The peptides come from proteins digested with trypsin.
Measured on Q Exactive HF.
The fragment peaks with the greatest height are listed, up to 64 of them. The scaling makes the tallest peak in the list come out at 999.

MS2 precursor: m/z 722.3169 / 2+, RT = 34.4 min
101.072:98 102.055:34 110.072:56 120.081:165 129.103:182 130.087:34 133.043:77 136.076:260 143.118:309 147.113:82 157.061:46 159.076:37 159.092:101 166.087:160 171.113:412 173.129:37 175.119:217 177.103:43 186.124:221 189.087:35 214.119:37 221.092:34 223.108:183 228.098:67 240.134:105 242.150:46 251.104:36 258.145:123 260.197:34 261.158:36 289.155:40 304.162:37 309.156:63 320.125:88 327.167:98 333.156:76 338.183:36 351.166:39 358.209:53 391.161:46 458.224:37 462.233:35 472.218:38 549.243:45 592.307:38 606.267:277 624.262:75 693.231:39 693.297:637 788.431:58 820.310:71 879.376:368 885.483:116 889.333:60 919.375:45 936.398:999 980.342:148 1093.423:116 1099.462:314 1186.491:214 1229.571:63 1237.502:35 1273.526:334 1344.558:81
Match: VASSYGWSGNMER, probability 99%
Mods: none; Calculated mass: 1442.6249 Da; Explained intensity: 65%; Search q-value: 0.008; Specificity: one end was not made by the enzyme
Peak annotations:
102.06,imm. E
136.08,imm. Y
143.12,a2+
159.08,AS internal
159.09,imm. W
171.11,b2+
175.12,y1+
221.09,YG internal
223.11,SY-CO internal
240.13,b3-H2O+
251.10,SY internal
258.15,b3+
304.16,y2+
327.17,b4-H2O+
549.24,y4+
606.27,y5+
693.30,y6+
879.38,y7+
919.38,y8-NH3+
936.40,y8+
1099.46,y9+
1186.49,y10+
1273.53,y11+
1344.56,y12+